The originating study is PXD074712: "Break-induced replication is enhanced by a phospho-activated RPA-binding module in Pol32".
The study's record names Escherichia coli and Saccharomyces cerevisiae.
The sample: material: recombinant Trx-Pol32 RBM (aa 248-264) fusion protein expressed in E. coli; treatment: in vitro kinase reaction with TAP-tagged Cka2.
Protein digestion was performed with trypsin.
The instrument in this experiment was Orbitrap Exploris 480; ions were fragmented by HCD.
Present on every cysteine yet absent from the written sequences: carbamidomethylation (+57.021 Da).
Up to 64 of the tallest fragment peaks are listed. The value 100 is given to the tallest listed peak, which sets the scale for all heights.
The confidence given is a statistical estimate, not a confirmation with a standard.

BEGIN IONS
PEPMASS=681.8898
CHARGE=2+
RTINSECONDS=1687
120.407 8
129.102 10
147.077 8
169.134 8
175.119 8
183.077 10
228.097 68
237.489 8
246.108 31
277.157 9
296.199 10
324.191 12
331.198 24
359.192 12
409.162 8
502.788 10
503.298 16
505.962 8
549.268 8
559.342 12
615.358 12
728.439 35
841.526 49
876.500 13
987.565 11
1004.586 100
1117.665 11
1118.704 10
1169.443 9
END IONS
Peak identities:
615.358,y5
728.439,y6 +L
841.526,y7 +L
1004.586,y8 +Y
1117.665,y9 +I
559.342,y9++
246.108,b3 +SSA
359.192,b4 +I
129.102,y1-H2O
987.565,y8-NH3
228.097,b3-H2O
147.077,a2
331.198,a4
277.157,IY internal
Best hit: SSAIYLLRPTNK (prob. 90%)
Molecular formula: C61H103N17O18 | Monoisotopic mass: 1361.7667 Da | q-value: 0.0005 | Protein match: PTS system galactitol-specific EIIA component (gatA, P69814) | Protein positions: 70-81 | Protein's organism: Escherichia coli